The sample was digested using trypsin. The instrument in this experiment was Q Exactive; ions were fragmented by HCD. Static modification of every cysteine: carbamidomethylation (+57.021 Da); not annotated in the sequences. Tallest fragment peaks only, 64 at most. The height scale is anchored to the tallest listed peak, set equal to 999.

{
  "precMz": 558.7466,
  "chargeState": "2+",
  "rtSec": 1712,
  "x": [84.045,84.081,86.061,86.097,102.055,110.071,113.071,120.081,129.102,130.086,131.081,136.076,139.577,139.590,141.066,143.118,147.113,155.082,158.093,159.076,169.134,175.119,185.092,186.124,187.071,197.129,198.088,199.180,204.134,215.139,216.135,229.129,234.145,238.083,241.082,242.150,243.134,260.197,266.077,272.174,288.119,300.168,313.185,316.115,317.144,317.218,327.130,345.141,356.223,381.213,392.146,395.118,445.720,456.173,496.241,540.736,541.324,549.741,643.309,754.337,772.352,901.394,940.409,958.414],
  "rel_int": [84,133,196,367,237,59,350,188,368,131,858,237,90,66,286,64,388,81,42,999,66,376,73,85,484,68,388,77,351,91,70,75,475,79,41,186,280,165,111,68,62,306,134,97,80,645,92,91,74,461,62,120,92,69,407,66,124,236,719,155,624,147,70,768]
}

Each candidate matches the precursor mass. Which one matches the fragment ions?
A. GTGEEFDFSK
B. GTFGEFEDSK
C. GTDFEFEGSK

A; GTGEEFDFSK. Compare the matched b and y ions: 10 for A, 5 for B and 4 for C.

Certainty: near certain
Annotated peaks: immonium E-H2O 84.045, immonium K-NH3 84.081, immonium E 102.055, immonium F 120.081, y1-H2O+ 129.102, y1-NH3+ 130.086, a2+ 131.081, b2-H2O+ 141.066, y1+ 147.113, b2+ 159.076, int. GE 187.071, b3-H2O+ 198.088, y2-H2O+ 216.135, y2+ 234.145, int. TGE 288.119, int. GEE 316.115, a4+ 317.144, b4-H2O+ 327.130, b4+ 345.141, y3+ 381.213, int. EFD 392.146, b5-H2O+ 456.173, y4+ 496.241, precursor-H2O++ 549.741, y5+ 643.309, y6-H2O+ 754.337, y6+ 772.352, y7+ 901.394, y8-H2O+ 940.409, y8+ 958.414